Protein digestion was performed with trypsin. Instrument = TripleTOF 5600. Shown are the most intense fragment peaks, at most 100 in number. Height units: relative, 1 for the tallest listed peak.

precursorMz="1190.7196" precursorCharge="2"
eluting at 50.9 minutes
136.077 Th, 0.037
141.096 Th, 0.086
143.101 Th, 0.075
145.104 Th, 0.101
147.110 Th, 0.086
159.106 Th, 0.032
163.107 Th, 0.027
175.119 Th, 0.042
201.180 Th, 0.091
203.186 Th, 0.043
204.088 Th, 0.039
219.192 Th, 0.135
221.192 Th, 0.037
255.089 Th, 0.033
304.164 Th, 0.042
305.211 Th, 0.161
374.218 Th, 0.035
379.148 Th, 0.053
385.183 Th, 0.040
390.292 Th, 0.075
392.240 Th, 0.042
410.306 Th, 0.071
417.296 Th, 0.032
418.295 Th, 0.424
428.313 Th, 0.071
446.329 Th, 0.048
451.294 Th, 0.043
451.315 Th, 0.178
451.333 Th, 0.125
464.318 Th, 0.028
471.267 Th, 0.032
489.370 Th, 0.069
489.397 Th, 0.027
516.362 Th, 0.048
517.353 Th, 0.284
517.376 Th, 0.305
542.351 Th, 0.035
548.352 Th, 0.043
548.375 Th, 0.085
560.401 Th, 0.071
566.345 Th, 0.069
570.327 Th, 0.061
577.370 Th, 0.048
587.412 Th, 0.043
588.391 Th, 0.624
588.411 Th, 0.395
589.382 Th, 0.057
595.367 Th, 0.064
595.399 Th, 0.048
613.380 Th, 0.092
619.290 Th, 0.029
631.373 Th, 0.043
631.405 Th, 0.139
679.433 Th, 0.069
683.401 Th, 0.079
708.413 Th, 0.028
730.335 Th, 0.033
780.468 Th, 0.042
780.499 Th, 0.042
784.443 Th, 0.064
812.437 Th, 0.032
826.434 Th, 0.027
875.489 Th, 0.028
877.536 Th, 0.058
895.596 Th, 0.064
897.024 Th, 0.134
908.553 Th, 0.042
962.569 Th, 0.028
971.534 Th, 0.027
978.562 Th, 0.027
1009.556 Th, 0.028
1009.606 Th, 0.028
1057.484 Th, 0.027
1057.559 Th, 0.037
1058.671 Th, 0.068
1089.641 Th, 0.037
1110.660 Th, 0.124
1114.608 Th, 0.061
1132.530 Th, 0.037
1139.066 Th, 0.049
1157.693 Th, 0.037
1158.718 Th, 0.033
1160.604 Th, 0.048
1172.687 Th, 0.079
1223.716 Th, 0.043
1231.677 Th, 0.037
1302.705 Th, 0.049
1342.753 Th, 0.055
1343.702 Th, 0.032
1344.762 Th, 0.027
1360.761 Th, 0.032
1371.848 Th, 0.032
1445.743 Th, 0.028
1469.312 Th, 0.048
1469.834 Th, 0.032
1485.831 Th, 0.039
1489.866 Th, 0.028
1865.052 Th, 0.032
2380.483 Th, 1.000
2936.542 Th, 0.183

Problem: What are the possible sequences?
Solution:
1) [+304.2054]-LVAPPLYVLTTQTLDK[+304.2054] 99%

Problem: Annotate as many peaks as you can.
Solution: y1 at 451.315; y2 at 566.345; y3 at 679.433; y4 at 780.468; y5 at 908.553; y8 at 1223.716; y10 at 1485.831; y13^2+ at 897.024; b1 at 418.295; b3 at 588.411; b6 at 895.596; b7 at 1058.671; b10 at 1371.848; a2 at 489.370; a3 at 560.401; internal PPLYV at 570.327; imm(Y) at 136.077; whole tag at 305.211

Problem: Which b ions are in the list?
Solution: b1, b3, b6, b7 and b10.

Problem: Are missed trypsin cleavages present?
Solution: Count: 0.